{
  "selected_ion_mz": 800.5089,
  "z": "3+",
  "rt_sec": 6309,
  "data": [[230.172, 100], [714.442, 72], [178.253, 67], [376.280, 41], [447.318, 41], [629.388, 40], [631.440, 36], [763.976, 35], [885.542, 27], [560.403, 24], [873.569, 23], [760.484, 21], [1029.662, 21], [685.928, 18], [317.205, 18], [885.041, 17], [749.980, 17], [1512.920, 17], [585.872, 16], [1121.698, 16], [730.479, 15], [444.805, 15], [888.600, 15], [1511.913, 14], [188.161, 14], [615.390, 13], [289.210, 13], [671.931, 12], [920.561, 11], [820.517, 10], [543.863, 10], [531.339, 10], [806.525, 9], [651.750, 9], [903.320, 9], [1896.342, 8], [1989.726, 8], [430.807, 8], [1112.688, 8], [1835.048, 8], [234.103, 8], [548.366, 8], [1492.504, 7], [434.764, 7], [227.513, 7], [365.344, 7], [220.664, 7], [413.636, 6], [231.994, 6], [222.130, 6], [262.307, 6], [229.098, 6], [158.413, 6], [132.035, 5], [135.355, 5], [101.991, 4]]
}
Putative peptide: (tmt)-SLTK(tmt)PQGSLGVLEALAK(tmt)
P(correct): 0.99
Calculated monoisotopic mass: 2398.4768 Da | Precursor mass error: +11.7 ppm | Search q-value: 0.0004 | Neutral mass: 2398.505 Da | Residues whose order the peaks leave open: L2-T3, P5-G7
Interpreted peaks:
- whole tag, 230.172
- a1+, 289.210
- b1+, 317.205
- y1+, 376.280
- b4++, 444.805
- y2+, 447.318
- b3+, 531.339
- y3+, 560.403
- b7++, 585.872
- y10++, 615.390
- b8++, 629.388
- y4+, 631.440
- b9++, 685.928
- b10++, 714.442
- y5+, 760.484
- b11++, 763.976
- b12++, 820.517
- y6+, 873.569
- b13++, 885.041
- b13++ M+1, 885.542
- b4+, 888.600
- b14++, 920.561
- y8+, 1029.662
- y13+, 1511.913
- y13+ M+1, 1512.920

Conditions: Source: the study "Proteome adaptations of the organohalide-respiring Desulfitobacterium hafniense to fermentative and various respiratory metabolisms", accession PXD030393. The analysed material came from Desulfitobacterium hafniense DCB-2. The sample: strain: DCB-2; material: cells; extract: OFF-Gel peptide fraction; fraction: 11. Digestion: trypsin. Note that the data were acquired on Orbitrap Fusion Lumos with HCD fragmentation.